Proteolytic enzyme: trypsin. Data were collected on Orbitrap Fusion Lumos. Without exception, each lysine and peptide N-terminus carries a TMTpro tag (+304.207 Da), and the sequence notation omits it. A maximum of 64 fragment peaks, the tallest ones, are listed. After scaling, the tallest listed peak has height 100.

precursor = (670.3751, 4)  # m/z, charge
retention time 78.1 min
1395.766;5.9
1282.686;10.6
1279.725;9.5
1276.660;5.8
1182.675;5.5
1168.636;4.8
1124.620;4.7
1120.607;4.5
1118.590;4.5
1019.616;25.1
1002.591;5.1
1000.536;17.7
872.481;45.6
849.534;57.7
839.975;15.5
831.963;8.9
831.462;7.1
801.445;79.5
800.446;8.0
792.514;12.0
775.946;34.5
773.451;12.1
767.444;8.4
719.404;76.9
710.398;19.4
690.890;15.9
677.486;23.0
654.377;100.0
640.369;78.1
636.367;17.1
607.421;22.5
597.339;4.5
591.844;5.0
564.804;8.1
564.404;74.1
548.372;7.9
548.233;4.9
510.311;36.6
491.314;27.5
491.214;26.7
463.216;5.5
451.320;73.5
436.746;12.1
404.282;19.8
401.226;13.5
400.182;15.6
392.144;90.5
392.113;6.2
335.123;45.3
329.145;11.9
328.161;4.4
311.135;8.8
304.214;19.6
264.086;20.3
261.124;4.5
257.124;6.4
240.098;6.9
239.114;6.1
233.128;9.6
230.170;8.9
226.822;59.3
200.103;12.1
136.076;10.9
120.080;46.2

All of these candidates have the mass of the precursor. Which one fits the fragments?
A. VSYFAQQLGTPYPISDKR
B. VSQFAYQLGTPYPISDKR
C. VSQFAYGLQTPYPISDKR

A; VSYFAQQLGTPYPISDKR. The number of matched b and y ions is 18 for A, 15 for B and 13 for C.

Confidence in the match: 0.99
Ion assignments:
120.08  imm F
136.08  imm Y
200.10  int. AQ
233.13  int. PY-CO
257.12  int. QQ
261.12  int. PY
304.21  y2(2+)
328.16  int. AQQ
404.28  b1
491.31  b2
510.31  y6(2+)
591.84  y7(2+)
607.42  y2
636.37  b3-H2O
640.37  y8(2+)
654.38  b3
690.89  y9(2+)
710.40  y10-H2O(2+)
719.40  y10(2+)
773.45  a4
775.95  y11(2+)
801.45  b4
831.46  y12-NH3(2+)
831.96  y12-NH3(2+) M+1
839.98  y12(2+)
872.48  b5
1000.54  b6
1002.59  y6-NH3
1019.62  y6
1182.68  y7
1279.73  y8